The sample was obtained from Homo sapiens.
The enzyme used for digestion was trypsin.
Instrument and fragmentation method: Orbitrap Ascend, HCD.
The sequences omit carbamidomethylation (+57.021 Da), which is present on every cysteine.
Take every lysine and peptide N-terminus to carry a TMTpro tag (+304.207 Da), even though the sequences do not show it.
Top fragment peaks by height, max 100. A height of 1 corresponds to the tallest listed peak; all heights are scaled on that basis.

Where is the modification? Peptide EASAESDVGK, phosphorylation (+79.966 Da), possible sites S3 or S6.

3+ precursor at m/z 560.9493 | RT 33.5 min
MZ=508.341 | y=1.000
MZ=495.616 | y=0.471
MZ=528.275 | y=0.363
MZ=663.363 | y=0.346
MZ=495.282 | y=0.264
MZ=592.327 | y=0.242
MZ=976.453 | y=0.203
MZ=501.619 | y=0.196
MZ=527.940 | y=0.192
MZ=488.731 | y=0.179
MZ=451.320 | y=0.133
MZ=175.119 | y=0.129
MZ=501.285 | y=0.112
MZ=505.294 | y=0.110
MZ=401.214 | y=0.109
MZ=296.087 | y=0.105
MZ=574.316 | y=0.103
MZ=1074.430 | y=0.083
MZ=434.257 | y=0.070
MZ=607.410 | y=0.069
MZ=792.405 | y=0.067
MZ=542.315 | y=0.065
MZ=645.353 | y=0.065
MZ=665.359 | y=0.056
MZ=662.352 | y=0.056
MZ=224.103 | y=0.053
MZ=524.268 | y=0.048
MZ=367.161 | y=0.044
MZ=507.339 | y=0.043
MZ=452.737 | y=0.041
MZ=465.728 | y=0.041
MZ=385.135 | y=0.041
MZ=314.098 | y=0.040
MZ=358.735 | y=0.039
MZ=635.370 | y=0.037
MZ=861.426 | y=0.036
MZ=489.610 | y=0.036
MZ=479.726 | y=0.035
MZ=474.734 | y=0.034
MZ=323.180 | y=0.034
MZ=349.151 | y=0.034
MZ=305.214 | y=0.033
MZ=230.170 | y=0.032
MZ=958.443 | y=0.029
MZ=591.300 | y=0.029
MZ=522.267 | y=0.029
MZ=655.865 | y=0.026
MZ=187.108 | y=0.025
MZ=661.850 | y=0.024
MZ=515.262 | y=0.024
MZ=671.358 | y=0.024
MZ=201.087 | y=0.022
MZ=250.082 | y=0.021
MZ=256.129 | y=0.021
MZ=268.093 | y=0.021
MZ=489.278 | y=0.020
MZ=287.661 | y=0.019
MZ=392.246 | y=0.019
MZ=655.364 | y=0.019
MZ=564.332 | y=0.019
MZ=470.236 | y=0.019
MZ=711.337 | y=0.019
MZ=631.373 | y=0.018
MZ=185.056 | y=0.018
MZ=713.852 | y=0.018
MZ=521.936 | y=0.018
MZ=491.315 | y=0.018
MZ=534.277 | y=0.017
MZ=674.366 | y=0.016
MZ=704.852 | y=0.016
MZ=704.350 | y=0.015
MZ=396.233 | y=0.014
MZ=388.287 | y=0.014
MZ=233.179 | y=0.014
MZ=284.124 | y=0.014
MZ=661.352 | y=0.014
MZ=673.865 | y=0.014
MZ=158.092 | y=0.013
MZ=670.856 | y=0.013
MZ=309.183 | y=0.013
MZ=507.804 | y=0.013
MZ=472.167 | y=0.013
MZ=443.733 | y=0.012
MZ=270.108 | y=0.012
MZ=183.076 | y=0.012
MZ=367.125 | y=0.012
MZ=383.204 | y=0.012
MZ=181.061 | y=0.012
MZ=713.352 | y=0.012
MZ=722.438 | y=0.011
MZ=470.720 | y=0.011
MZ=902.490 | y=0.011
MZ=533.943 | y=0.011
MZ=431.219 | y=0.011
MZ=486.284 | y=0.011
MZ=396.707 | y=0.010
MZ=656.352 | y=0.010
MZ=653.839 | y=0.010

The modification is on S6: EASAES(+79.97)DVGK. b3 at 592.327, b4 at 663.363 and b5 at 792.405: consistent with S6, not with S3.

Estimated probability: 0.99
Ions assigned: 508.341: y2; 663.363: b4; 592.327: b3; 976.453: b7-H3PO4; 451.320: y1; 505.294: b2; 574.316: b3-H2O; 1074.430: b7; 434.257: b1; 607.410: y3; 792.405: b5; 645.353: b4-H2O; 635.370: a4; 861.426: b6-H3PO4; 305.214: intact tag; 201.087: AE internal; 564.332: a3; 491.315: y2-NH3; 396.233: y5-H3PO4++; 183.076: AE-H2O internal; 722.438: y4